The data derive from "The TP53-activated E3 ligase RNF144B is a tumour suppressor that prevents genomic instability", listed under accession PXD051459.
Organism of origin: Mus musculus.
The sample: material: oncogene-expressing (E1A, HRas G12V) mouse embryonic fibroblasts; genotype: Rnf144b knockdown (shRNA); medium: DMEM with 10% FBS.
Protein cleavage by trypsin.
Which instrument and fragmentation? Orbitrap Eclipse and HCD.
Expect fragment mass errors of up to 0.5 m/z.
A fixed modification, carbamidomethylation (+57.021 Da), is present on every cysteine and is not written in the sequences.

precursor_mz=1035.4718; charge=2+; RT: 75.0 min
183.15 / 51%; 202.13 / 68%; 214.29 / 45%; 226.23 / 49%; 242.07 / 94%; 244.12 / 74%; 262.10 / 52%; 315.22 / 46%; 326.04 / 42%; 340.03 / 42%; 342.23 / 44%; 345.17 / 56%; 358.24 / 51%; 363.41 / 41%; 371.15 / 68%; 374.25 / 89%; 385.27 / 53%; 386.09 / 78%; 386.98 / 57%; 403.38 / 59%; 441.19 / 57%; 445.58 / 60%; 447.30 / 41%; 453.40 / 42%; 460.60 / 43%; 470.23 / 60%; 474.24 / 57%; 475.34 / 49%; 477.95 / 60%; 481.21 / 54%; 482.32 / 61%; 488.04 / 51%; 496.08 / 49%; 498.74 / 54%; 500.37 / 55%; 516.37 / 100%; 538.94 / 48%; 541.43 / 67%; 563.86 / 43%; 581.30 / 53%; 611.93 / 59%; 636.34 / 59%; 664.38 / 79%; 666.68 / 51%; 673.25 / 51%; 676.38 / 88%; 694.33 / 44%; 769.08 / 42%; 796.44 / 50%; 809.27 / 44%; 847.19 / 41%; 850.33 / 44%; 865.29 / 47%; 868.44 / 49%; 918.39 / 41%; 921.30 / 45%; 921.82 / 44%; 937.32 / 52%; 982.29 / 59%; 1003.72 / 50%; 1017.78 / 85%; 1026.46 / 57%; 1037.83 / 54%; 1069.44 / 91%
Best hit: SNSNIQPIFSWCGSTESR
Estimated confidence: fairly high
Modifications: only the fixed ones; Formula: C87H132N26O31S; Theoretical neutral mass: 2068.9273 Da; Error: +0.9 ppm; Intensity explained: 17%; From protein: Protein O-glucosyltransferase 2 (Poglut2, Q9JHP7); Position in protein: 246-263; Stretches of unproven order: S1-N2, S3-N4, Q6-F9, G13-E16, S17-R18
Fragment ions: 202.13 [b2], 262.10 [y2], 403.38 [b4], 516.37 [b5], 636.34 [y6], 796.44 [y7], 982.29 [y8], 1026.46 [prec-H2O 2+], 1069.44 [y9]